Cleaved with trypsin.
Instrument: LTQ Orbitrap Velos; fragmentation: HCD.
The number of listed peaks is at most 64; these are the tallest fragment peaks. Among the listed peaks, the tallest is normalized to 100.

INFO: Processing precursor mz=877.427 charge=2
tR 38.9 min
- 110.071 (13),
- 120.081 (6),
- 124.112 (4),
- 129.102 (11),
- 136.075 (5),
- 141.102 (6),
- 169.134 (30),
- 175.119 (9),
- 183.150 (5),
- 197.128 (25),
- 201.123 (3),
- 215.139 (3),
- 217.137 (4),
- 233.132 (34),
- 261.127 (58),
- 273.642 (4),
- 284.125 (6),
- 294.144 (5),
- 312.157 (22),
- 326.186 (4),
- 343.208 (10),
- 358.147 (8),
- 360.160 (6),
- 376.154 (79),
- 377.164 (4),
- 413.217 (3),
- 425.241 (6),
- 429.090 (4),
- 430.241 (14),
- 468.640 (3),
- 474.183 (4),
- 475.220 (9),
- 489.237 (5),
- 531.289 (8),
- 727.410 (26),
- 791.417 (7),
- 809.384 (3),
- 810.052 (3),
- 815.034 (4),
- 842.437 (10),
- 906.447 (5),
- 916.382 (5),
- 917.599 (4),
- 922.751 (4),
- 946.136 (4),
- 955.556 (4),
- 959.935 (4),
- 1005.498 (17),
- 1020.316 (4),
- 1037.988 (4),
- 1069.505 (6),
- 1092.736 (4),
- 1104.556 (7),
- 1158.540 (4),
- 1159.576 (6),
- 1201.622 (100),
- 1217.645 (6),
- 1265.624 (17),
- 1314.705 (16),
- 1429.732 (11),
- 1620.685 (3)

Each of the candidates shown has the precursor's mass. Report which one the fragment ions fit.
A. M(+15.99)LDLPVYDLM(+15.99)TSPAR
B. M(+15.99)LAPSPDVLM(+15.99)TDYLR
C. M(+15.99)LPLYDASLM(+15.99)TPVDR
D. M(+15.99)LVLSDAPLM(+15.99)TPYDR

The answer is A. Matching the b and y ions to the spectrum gives 11 for A, 2 for B, 3 for C and 2 for D.

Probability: 0.99
Assigned peaks: 136.075 [immonium Y] | 175.119 [y1] | 197.128 [b2-CH4SO] | 233.132 [a2] | 261.127 [b2] | 312.157 [b3-CH4SO] | 326.186 [y3-NH3] | 343.208 [y3] | 358.147 [b3-H2O] | 376.154 [b3] | 413.217 [y4-NH3] | 425.241 [b4-CH4SO] | 430.241 [y4] | 475.220 [int. PVYD] | 489.237 [b4] | 531.289 [y5] | 727.410 [y7-CH4SO] | 791.417 [y7] | 842.437 [y8-CH4SO] | 906.447 [y8] | 1005.498 [y9-CH4SO] | 1069.505 [y9] | 1159.576 [b10-CH4SO] | 1201.622 [y11-CH4SO] | 1265.624 [y11] | 1314.705 [y12-CH4SO] | 1429.732 [y13-CH4SO]